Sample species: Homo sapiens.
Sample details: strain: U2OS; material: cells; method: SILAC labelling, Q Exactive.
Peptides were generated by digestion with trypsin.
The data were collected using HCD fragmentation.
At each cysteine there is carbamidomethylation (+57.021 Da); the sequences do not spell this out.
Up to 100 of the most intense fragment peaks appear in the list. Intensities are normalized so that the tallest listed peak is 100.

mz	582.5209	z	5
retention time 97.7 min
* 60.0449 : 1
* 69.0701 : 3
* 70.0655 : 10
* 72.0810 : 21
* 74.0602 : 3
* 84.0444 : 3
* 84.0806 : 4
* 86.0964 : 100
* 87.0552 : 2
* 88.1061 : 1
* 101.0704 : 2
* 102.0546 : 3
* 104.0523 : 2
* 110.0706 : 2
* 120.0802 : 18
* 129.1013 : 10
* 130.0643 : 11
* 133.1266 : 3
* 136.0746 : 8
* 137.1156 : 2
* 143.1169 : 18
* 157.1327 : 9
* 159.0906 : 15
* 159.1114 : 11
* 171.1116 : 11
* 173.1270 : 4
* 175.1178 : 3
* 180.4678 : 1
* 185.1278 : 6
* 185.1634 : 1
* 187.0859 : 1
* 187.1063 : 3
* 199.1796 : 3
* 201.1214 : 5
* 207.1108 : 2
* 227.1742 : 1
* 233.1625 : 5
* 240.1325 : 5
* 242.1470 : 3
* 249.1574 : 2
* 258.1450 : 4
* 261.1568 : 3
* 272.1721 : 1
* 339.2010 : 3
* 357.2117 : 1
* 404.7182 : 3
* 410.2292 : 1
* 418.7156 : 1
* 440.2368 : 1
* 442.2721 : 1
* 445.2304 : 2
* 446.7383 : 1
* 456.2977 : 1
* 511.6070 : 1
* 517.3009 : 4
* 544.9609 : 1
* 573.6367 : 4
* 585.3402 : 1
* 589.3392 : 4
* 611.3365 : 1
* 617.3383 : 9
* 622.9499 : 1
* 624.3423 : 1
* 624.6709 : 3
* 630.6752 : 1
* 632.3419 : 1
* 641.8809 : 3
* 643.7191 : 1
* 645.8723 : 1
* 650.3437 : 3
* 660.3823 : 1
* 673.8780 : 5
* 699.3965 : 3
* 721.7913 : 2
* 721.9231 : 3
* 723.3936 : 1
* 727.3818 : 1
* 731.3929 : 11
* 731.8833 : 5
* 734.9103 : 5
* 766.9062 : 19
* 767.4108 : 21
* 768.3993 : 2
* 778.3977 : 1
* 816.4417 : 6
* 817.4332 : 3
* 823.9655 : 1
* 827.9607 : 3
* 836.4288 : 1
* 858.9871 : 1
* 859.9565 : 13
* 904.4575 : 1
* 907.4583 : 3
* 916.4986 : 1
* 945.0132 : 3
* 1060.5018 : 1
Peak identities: 60.04 (S immonium) | 72.08 (V immonium) | 74.06 (T immonium) | 84.04 (E-18 immonium) | 84.08 (K-17 immonium) | 86.10 (L/I immonium) | 87.06 (N immonium) | 102.05 (E immonium) | 104.05 (M immonium) | 136.07 (Y immonium) | 143.12 (IG-28 internal) | 157.13 (AI-28 internal) | 159.09 (W immonium) | 159.11 (SV-28 internal) | 171.11 (IG internal) | 173.13 (LS-28 internal) | 175.12 (y1) | 185.13 (AI internal) | 187.11 (SV internal) | 201.12 (LS internal) | 240.13 (GLS-18 internal) | 242.15 (AIG internal) | 258.15 (GLS internal) | 357.21 (GLSV internal) | 418.72 (b7(2+)) | 445.23 (b8-18(2+)) | 511.61 (y13(3+)) | 517.30 (y8(2+)) | 573.64 (y15(3+)) | 585.34 (y10-64(2+)) | 611.34 (y16(3+)) | 617.34 (y10(2+)) | 632.34 (b6-18) | 641.88 (y11-64(2+)) | 650.34 (b6) | 673.88 (y11(2+)) | 699.40 (y12-64(2+)) | 731.39 (y12(2+)) | 734.91 (y13-64(2+)) | 766.91 (y13(2+)) | 767.41 (y13(2+) isotope) | 816.44 (y14(2+)) | 827.96 (y15-64(2+)) | 836.43 (b7) | 859.96 (y15(2+)) | 907.46 (b8) | 916.50 (y16(2+)) | 945.01 (y17(2+))
Best candidate: LKGYTSWAIGLSVADLAESIM(+15.99)KNLRR (99%)
Mods: oxidation on M21
Formula: C129H214N36O38S
Calculated monoisotopic mass: 2907.5640 Da
Mass error: +1.4 ppm
Bond coverage: 13 of 25
Source protein: L-lactate dehydrogenase A chain (LDHA, P00338)
Residues: 244-269
Protein's organism: Homo sapiens
Measured neutral mass: 2907.568 Da